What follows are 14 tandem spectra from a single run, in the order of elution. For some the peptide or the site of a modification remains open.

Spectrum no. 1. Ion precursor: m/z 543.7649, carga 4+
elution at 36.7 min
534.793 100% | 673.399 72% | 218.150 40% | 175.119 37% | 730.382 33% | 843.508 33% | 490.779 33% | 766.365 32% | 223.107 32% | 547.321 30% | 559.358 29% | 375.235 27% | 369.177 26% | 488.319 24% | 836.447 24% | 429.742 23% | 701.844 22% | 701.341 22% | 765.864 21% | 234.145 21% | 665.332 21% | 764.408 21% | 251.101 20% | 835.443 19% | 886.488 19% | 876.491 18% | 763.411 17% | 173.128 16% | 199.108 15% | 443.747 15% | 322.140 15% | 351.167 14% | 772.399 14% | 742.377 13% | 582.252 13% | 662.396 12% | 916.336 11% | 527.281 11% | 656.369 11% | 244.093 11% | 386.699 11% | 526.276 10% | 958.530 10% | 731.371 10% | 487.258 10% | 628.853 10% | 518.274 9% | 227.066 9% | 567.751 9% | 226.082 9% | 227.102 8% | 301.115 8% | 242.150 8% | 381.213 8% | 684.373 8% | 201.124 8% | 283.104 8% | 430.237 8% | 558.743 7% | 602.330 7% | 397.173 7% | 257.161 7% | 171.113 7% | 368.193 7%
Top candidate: FDHETGNN[Deamidated]YIVRPTPPDAK [weak]; else FDHETGN[Deamidated]NYIVRPTPPDAK [very weak]
Same sequence; the site is what is uncertain.
Precursor neutral mass: 2171.030 Da
Marked peaks, assuming the first: 218.15 = y2, 490.78 = y9++, 547.32 = y10++, 916.34 = b8, 527.28 = y5, 628.85 = y11++, 201.12 = y2-NH3

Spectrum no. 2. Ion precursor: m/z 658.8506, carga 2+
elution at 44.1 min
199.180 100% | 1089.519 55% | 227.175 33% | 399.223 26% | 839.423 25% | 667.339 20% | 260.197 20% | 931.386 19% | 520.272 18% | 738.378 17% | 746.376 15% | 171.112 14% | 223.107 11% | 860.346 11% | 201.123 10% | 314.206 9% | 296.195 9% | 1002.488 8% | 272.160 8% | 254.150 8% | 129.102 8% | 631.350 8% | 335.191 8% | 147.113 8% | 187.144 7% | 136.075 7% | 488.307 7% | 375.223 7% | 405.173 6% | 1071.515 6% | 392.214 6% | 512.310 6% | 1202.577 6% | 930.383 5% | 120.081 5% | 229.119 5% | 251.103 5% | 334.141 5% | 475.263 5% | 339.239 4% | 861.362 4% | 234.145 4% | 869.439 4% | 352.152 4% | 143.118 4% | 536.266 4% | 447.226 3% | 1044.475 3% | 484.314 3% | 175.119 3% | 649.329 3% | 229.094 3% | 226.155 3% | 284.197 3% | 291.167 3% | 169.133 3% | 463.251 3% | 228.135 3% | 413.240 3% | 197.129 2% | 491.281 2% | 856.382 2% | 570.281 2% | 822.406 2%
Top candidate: IISYTAFGQTSK selected as M+1 [very strong]
Calculated monoisotopic mass: 1314.6820 Da | Intensity explained: 61% | Cleavages seen: 10 of 11 | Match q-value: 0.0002 | Precursor neutral mass: 1315.687 Da (M+1 peak) | Order taken from the database: none
Marked peaks: 199.18 = a2, 1089.52 = y10, 227.18 = b2, 839.42 = y8, 667.34 = y6, 520.27 = y5, 738.38 = y7, 223.11 = int(SY-CO), 201.12 = int(IS), 314.21 = b3, 296.20 = b3-H2O, 1002.49 = y9, 129.10 = y1-H2O, 631.35 = b6-H2O, 335.19 = y3, 147.11 = y1, 136.08 = immonium Y, 1071.52 = y10-H2O, 120.08 = immonium F, 251.10 = int(SY), 334.14 = int(SYT-H2O), 234.15 = y2, 352.15 = int(SYT), 649.33 = y6-H2O, 463.25 = y4

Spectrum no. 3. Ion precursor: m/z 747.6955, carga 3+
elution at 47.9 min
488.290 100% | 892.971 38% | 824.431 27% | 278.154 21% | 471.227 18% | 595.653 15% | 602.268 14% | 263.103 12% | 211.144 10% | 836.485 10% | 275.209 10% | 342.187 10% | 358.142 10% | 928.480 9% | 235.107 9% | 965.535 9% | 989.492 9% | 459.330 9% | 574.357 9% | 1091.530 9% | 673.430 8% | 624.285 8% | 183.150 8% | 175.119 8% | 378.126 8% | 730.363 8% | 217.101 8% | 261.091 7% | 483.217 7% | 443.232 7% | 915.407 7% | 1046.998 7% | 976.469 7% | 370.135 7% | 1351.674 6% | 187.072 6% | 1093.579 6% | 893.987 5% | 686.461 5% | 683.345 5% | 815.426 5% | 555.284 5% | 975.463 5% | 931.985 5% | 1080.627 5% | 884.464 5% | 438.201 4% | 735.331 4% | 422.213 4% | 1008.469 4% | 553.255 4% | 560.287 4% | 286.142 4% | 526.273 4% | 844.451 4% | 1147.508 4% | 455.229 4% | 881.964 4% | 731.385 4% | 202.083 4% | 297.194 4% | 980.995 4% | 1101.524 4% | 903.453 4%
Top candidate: FDDTNPAKEEQEYVDAIKK selected as M+1 [very strong]
Calculated monoisotopic mass: 2239.0645 Da | Intensity explained: 28% | Cleavages seen: 12 of 18 | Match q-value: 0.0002 | Precursor neutral mass: 2240.065 Da (M+1 peak) | Order taken from the database: T4-N5, P6-K8, A16-I17
Marked peaks: 824.43 = y14++, 263.10 = b2, 836.49 = y7, 275.21 = y2, 235.11 = a2, 965.54 = y8, 989.49 = y17++, 459.33 = y4, 574.36 = y5, 673.43 = y6, 378.13 = b3, 1047.00 = y18++, 1351.67 = y11, 1093.58 = y9, 815.43 = y14-H2O++, 931.99 = y16++, 286.14 = int(VDA), 1147.51 = b10, 731.39 = y12-H2O++, 297.19 = int(PAK), 981.00 = y17-NH3++

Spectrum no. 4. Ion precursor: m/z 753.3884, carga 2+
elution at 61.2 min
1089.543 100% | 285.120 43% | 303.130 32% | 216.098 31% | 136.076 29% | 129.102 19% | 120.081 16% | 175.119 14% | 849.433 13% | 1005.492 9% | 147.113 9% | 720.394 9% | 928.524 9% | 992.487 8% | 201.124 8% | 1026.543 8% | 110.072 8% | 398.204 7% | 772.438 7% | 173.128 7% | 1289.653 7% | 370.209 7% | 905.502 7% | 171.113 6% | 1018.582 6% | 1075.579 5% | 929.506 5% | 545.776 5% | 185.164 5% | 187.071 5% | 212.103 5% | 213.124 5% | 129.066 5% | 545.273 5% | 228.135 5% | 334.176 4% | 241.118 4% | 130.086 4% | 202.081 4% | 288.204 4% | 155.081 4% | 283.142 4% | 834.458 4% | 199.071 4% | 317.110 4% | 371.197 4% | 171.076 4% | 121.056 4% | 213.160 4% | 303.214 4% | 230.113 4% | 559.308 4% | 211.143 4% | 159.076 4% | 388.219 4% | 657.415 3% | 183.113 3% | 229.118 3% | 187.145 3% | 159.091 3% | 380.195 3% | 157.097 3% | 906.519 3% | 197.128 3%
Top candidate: ISNDFGVDAQIIGR selected as M+1 [weak]; else ISN[Deamidated]DFGVDAQIIGR [very weak]
The 1 Da shift has two readings: isotope or deamidation.
Precursor neutral mass: 1504.762 Da (M+1 peak)
Marked peaks, assuming the first: 120.08 = immonium F, 175.12 = y1, 928.52 = y9, 201.12 = b2, 772.44 = y7, 173.13 = a2, 1075.58 = y10, 657.42 = y6, 183.11 = b2-H2O

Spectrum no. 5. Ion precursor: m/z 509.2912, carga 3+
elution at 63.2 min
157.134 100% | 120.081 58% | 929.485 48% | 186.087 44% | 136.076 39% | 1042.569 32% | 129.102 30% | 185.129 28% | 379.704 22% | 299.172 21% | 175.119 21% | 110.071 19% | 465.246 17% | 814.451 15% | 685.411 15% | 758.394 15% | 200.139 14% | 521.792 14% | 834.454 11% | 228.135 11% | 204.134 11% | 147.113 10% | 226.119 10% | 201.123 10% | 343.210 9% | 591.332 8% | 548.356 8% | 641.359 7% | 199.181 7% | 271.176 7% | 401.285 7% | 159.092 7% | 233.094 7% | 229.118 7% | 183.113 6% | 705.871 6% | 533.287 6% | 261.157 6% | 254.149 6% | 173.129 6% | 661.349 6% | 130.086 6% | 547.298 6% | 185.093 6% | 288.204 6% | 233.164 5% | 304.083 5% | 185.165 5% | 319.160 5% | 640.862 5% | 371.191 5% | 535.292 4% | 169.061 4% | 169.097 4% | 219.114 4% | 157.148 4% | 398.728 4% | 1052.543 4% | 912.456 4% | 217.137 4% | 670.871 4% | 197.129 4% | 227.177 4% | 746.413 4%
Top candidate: AIANILN[Deamidated]EHFIIR selected as M+1 [strong]
Calculated monoisotopic mass: 1523.8460 Da | Intensity explained: 64% | Cleavages seen: 9 of 12 | Precursor neutral mass: 1524.852 Da (M+1 peak) | Order taken from the database: A1-I2, A3-I5
Marked peaks: 157.13 = a2, 120.08 = immonium F, 929.49 = y7, 186.09 = int(AN), 1042.57 = y8, 185.13 = b2, 299.17 = int(IAN), 175.12 = y1, 110.07 = immonium H, 465.25 = y7++, 814.45 = y6, 685.41 = y5, 200.14 = int(NI-CO), 521.79 = y8++, 228.14 = int(NI), 201.12 = int(LN[Deamidated]-CO), 343.21 = y5++, 548.36 = y4, 199.18 = int(IL-CO), 271.18 = y2-NH3, 401.29 = y3, 229.12 = int(LN[Deamidated]), 288.20 = y2, 398.73 = y6-H2O++, 912.46 = y7-NH3, 670.87 = y11++, 227.18 = int(IL)

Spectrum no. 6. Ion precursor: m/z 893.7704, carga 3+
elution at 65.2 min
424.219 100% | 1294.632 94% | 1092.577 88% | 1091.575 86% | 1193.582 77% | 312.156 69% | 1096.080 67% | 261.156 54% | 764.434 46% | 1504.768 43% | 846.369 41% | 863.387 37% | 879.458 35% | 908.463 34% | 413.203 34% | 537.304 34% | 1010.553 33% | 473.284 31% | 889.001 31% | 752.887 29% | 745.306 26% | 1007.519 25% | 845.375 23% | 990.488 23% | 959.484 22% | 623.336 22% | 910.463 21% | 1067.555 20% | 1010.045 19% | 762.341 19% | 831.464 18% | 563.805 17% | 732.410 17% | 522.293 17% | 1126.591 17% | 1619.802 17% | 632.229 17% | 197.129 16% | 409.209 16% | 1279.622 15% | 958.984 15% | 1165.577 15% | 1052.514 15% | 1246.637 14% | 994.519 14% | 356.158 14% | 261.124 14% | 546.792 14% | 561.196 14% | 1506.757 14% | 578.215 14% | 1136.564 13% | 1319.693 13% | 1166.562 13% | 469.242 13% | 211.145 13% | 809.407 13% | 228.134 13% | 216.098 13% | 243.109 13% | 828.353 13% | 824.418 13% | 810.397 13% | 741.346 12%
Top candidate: GYDNQALTPVDPITGEQDGGLIYNK selected as M+1 [very strong]
Calculated monoisotopic mass: 2677.2871 Da | Intensity explained: 58% | Cleavages seen: 14 of 24 | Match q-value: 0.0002 | Precursor neutral mass: 2678.289 Da (M+1 peak) | Order taken from the database: G1-Q5, A6-L7, P9-V10, P12-I13, G19-L21, N24-K25
Marked peaks: 424.22 = y3, 1294.63 = y12, 1193.58 = y11, 312.16 = int(PVD), 261.16 = y2, 764.43 = y7, 1504.77 = y14, 846.37 = b8-NH3, 863.39 = b8, 879.46 = y8, 908.46 = y17++, 413.20 = int(TPVD), 537.30 = y4, 752.89 = y14++, 1007.52 = y9, 845.38 = b8-H2O, 990.49 = y9-NH3, 959.48 = y18++ isotope, 762.34 = b7, 522.29 = int(PVDPI), 1619.80 = y15, 632.23 = b6-NH3, 197.13 = int(PV), 409.21 = int(PVDP), 958.98 = y18++, 561.20 = b5-NH3, 578.22 = b5, 1136.56 = y10, 211.15 = int(PI), 228.13 = int(GGL), 243.11 = int(NQ), 810.40 = y15++

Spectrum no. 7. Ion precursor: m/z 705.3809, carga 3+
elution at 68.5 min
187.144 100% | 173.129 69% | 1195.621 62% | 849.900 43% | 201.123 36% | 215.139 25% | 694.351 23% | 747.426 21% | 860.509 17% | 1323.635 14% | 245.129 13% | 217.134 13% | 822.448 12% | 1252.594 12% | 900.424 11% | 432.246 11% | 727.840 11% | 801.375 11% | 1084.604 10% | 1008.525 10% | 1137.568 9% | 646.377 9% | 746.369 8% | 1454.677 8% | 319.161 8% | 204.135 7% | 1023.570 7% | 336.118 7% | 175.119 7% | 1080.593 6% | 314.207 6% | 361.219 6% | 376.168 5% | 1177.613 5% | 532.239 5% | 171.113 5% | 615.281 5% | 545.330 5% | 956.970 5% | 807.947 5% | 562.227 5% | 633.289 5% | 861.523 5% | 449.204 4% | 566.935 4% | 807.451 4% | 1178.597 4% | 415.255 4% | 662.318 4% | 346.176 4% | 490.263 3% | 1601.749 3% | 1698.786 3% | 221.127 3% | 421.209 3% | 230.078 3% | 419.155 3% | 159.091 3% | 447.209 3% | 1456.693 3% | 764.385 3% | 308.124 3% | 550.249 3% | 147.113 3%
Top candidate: GLDN[Deamidated]VISSNKPIELDWALK selected as M+1 [very weak]; else GLDNVISSNKPIELDWALK selected as M+2 [very weak]; else GLDNVISSN[Deamidated]KPIELDWALK selected as M+1 [very weak]
The 1 Da shift has two readings: isotope or deamidation.
Precursor neutral mass: 2113.121 Da (M+1 peak)
Marked peaks, assuming the first: 1084.60 = y9, 314.21 = y3-NH3, 171.11 = b2, 807.95 = y14++ isotope, 807.45 = y14++, 159.09 = immonium W, 147.11 = y1

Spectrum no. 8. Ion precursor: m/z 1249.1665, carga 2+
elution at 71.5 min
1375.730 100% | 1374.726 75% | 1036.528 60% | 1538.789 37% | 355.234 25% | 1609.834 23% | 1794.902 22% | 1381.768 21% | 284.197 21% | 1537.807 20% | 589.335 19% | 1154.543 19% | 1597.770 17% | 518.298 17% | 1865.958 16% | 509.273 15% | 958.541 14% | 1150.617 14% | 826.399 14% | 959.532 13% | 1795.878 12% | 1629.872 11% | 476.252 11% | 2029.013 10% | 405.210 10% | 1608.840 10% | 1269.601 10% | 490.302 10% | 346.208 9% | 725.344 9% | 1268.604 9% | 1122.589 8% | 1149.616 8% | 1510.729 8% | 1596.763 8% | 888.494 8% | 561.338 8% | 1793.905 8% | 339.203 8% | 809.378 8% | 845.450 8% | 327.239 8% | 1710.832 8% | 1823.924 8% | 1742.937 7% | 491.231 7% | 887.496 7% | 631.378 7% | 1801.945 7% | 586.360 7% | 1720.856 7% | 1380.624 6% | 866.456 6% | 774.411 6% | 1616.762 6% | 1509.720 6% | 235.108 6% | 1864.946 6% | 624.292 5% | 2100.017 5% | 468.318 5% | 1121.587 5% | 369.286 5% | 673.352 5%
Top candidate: IGIIAYAGQAYPQLPITTDYGAAK selected as M+2 [very strong]
Calculated monoisotopic mass: 2494.3108 Da | Intensity explained: 59% | Cleavages seen: 14 of 23 | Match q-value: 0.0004 | Precursor neutral mass: 2496.318 Da (M+2 peak) | Order taken from the database: I1-I3, I4-A5, G8-Q9, P12-Q13, P15-I16, G21-K24
Marked peaks: 1375.73 = y13 isotope, 1374.73 = y13, 1036.53 = y10, 355.23 = int(GIIA), 1609.83 = y15 isotope, 1794.90 = y17 isotope, 284.20 = b3, 1537.81 = y14, 1865.96 = y18 isotope, 509.27 = y5, 958.54 = b10, 1150.62 = y11 isotope, 826.40 = y8, 1608.84 = y15, 346.21 = y4, 725.34 = y7, 1122.59 = b11 isotope, 1149.62 = y11, 888.49 = b9 isotope, 1793.91 = y17, 339.20 = int(PQL), 809.38 = y8-NH3, 887.50 = b9, 631.38 = b6, 1864.95 = y18, 624.29 = y6, 468.32 = b5, 1121.59 = b11

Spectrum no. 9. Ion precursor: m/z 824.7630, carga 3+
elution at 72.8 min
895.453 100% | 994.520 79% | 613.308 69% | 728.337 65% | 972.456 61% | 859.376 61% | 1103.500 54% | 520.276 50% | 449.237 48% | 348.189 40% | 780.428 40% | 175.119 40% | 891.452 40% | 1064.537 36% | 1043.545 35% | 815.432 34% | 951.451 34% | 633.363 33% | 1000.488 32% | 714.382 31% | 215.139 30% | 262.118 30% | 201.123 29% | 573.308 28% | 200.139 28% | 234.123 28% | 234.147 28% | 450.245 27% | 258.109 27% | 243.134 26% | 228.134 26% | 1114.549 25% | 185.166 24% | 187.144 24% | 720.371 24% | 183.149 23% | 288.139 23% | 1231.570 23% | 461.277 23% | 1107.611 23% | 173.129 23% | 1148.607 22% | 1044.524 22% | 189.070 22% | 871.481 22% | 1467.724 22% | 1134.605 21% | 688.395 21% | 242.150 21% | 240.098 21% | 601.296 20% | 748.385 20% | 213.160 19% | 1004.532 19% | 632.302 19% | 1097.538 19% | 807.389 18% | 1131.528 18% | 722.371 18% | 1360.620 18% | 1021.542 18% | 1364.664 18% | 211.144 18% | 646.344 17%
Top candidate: NQRPELFDMLNGQIELGQNVR selected as M+1 [weak]; else NQRPELFDMLN[Deamidated]GQIELGQNVR [very weak]
The 1 Da shift has two readings: isotope or deamidation.
Precursor neutral mass: 2471.267 Da (M+1 peak)
Marked peaks, assuming the first: 520.28 = y9-NH3++, 175.12 = y1, 815.43 = y7, 1000.49 = b8, 573.31 = y5, 720.37 = b6-H2O, 1131.53 = b9

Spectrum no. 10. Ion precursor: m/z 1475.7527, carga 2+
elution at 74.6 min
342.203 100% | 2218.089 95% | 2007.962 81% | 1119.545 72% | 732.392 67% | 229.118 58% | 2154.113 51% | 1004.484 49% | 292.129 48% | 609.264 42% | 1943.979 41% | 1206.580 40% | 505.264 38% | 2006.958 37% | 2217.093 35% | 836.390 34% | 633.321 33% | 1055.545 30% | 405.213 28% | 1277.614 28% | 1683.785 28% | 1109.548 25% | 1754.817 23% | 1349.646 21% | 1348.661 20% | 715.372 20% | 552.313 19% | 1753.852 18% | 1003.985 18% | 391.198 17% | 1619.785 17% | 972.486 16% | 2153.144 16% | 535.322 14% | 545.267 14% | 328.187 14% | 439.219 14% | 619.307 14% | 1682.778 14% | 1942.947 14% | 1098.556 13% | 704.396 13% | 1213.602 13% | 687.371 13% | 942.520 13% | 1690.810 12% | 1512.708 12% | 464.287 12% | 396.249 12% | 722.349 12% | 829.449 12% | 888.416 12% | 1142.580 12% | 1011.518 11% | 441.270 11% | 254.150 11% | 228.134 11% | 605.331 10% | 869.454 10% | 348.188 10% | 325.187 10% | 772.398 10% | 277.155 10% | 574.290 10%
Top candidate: DLLYQVPLPGVAGNYAASPSVNIGGM[Oxidation]SNK selected as M+2 [strong]
Calculated monoisotopic mass: 2947.4750 Da | Intensity explained: 74% | Cleavages seen: 16 of 28 | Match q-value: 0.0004 | Precursor neutral mass: 2949.491 Da (M+2 peak) | Order taken from the database: D1-L2, P9-A12, G13-Y15, P19-V21, G24-M26, S27-K29
Marked peaks: 342.20 = b3, 2218.09 = y23 isotope, 2007.96 = y21 isotope, 1119.55 = y11, 732.39 = b6, 229.12 = b2, 1004.48 = y10-H2O, 292.13 = int(YQ), 609.26 = y6, 1206.58 = y12, 505.26 = b4, 2006.96 = y21, 2217.09 = y23, 836.39 = y8, 633.32 = b5, 1055.55 = y11-CH4SO, 405.21 = int(LYQ), 1277.61 = y13, 1683.79 = y17 isotope, 1348.66 = y14, 715.37 = b6-NH3, 1003.99 = y21++, 391.20 = int(YQV), 535.32 = int(PLPGVA), 545.27 = y6-CH4SO, 1682.78 = y17, 704.40 = a6, 1213.60 = y25-H2O++, 942.52 = b8, 464.29 = int(PLPGV), 722.35 = y7, 829.45 = b7, 1142.58 = y12-CH4SO, 254.15 = int(PGV), 228.13 = int(QV), 605.33 = a5, 348.19 = y3, 325.19 = int(QVP), 772.40 = y8-CH4SO, 277.16 = int(LY)

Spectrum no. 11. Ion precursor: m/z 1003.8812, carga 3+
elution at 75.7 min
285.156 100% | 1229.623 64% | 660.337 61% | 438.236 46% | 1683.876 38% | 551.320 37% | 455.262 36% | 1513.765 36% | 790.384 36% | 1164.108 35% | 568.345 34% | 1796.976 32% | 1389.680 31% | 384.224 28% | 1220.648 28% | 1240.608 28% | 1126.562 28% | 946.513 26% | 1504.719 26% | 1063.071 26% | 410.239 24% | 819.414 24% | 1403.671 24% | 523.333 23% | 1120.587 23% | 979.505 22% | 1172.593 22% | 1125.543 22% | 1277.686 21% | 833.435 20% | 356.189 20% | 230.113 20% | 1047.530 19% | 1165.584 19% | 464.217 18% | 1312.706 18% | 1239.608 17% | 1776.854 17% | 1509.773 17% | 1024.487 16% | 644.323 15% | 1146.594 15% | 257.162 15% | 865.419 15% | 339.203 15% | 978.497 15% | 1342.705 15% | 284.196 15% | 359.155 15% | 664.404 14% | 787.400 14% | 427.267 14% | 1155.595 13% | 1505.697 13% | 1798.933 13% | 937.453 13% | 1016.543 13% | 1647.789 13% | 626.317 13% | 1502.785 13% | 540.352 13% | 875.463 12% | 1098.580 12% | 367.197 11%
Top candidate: GNLVAIISN[Deamidated]GTAVLGLGNIGPEASKPVMEGK selected as M+2 [strong]
Calculated monoisotopic mass: 3006.6060 Da | Intensity explained: 58% | Cleavages seen: 17 of 30 | Precursor neutral mass: 3008.622 Da (M+2 peak) | Order taken from the database: G1-L3, G10-V13, G15-L16, G17-N18, P21-E22, S24-K25, P26-V27, M28-K31
Marked peaks: 285.16 = b3, 1229.62 = y12, 660.34 = y6, 438.24 = y8++, 1683.88 = y17, 551.32 = b6-NH3, 455.26 = b5, 1513.77 = y15, 1164.11 = y24++, 568.35 = b6, 1796.98 = y18, 384.22 = b4, 1220.65 = y25++, 946.51 = y9, 1063.07 = y22++, 1120.59 = y23++, 1172.59 = y11, 833.44 = y17-H2O++, 230.11 = int(GTA), 464.22 = y4, 1312.71 = y27++, 257.16 = a3, 1342.71 = y13, 284.20 = int(LVA), 664.40 = b7-NH3, 427.27 = a5, 1155.60 = y24-NH3++, 540.35 = a6, 875.46 = y8, 367.20 = b4-NH3

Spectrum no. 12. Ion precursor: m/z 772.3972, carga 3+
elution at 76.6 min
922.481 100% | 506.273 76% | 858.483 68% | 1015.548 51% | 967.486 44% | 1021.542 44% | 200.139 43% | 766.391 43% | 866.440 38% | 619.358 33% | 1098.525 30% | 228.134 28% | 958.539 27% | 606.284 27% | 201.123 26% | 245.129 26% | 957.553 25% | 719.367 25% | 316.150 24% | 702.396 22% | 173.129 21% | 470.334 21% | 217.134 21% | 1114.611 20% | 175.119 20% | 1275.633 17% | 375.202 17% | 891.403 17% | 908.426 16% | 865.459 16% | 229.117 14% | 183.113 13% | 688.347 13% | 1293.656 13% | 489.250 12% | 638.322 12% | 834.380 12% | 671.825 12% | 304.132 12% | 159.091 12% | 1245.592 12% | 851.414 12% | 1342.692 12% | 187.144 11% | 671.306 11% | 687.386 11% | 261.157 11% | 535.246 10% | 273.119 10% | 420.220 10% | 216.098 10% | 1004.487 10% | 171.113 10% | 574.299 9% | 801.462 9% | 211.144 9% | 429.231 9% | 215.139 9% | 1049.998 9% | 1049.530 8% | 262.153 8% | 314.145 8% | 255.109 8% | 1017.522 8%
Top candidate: NLFNQAYGIGSQVGVM[Oxidation]LPFSR selected as M+1 [very strong]
Calculated monoisotopic mass: 2313.1576 Da | Intensity explained: 58% | Cleavages seen: 15 of 20 | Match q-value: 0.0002 | Precursor neutral mass: 2314.170 Da (M+1 peak) | Order taken from the database: N1-L2, Q5-A6, G10-Q12, P18-F19
Marked peaks: 922.48 = y8, 506.27 = y4, 858.48 = y8-CH4SO, 1021.54 = y9, 200.14 = a2, 766.39 = y6, 619.36 = y5, 228.13 = b2, 245.13 = y2-NH3, 957.55 = y9-CH4SO, 702.40 = y6-CH4SO, 175.12 = y1, 375.20 = b3, 891.40 = b8-NH3, 908.43 = b8, 865.46 = y7, 688.35 = b6, 1293.66 = y12, 489.25 = b4, 638.32 = y12-H2O++, 834.38 = b7-NH3, 304.13 = int(GVM[Oxidation]), 851.41 = b7, 671.31 = b6-NH3, 261.16 = int(LF), 273.12 = int(GSQ), 216.10 = int(SQ), 1004.49 = b9-NH3, 171.11 = int(GI), 801.46 = y7-CH4SO, 211.14 = int(LP), 262.15 = y2, 314.15 = int(NQA), 255.11 = int(GSQ-H2O)

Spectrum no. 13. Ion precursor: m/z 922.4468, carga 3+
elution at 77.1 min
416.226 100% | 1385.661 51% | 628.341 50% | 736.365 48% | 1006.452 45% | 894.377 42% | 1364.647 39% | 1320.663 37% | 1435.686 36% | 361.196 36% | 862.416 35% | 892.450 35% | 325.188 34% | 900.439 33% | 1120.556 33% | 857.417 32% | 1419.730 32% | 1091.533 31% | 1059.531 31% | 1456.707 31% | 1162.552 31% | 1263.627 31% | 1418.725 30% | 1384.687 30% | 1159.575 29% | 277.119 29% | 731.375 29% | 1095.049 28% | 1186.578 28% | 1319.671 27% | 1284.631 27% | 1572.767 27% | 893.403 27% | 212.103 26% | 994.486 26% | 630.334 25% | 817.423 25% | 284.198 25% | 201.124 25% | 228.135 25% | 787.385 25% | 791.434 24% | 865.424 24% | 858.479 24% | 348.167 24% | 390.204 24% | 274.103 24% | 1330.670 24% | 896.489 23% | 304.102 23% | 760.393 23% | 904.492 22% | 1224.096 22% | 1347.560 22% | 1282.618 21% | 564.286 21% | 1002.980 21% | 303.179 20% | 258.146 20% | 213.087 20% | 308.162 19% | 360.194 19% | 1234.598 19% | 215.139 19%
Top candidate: FGIEEALMTTVHATTATQMTVDGPSR selected as M+1 [very strong]
Calculated monoisotopic mass: 2763.3208 Da | Intensity explained: 30% | Cleavages seen: 15 of 25 | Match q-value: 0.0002 | Precursor neutral mass: 2764.319 Da (M+1 peak) | Order taken from the database: F1-I3, M8-V11, T17-Q18, V21-D22, G23-R26
Marked peaks: 416.23 = y4, 1364.65 = y13, 1435.69 = y14, 862.42 = y8, 1091.53 = y10, 1059.53 = y20++, 1162.55 = y11, 1263.63 = y12, 1159.58 = y22++, 731.38 = y7, 1095.05 = y21++, 1572.77 = y15, 994.49 = y19-NH3++, 630.33 = y6, 760.39 = b7, 1224.10 = y23++, 1002.98 = y19++

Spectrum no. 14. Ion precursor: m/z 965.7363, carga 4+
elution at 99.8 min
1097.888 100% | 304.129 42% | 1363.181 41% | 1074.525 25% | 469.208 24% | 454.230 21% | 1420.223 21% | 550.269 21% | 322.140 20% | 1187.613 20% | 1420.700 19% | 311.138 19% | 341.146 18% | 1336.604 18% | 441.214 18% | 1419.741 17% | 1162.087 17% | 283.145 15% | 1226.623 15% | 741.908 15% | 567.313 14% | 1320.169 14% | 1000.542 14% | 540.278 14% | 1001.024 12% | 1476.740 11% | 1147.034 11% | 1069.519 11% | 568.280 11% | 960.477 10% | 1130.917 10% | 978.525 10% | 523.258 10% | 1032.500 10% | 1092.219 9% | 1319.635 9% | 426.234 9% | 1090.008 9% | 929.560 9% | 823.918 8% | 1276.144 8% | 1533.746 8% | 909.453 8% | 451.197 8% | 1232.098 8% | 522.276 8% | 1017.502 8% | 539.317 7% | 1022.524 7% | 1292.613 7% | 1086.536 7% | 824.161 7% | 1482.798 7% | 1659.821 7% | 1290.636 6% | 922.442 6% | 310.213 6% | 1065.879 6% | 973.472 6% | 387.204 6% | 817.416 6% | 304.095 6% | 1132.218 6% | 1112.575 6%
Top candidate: GTYFVPENLISSVEHADALRPLIPEGMTMAEMALR selected as M+1 [strong]
Calculated monoisotopic mass: 3857.9154 Da | Intensity explained: 57% | Cleavages seen: 14 of 34 | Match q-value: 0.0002 | Precursor neutral mass: 3858.916 Da (M+1 peak) | Order taken from the database: G1-Y3, P6-L9, H15-D17, A18-L19, P21-I23, P24-M27, T28-R35
Marked peaks: 1097.89 = y30+++, 304.13 = b3-H2O, 1363.18 = y25++, 469.21 = b4, 454.23 = int(PENL), 550.27 = b5-H2O, 322.14 = b3, 311.14 = int(YF), 341.15 = int(PEN), 1336.60 = y12, 441.21 = a4, 1419.74 = y26++, 1162.09 = y21++, 283.15 = int(YF-CO), 1226.62 = y22++, 567.31 = int(PENLI), 1000.54 = y18++, 568.28 = b5, 1130.92 = y31+++, 1319.64 = y24++, 1276.14 = y23++, 451.20 = b4-H2O, 1022.52 = b19++, 1659.82 = y15, 1290.64 = b12-H2O, 922.44 = y8

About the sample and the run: Source species: Maribacter sp. MAR_2009_72. The study asks how particle-associated Maribacter strains degrade laminarin without a canonical polysaccharide utilization locus. Maribacter sp. MAR_2009_72 was grown on limiting casamino acids alone or with added laminarin, glucose or galactose, in triplicate cultures, and whole-cell proteomes were compared. Sample details: strain: MAR_2009_72 (DSM 29384); material: cells; medium: HaHa_100V with 0.3 g/L casamino acids; treatment: galactose; dose: 2 g/L; time: harvest at OD600 0.25. Digestion enzyme: trypsin. Instrument: Q Exactive HF; fragmentation: HCD.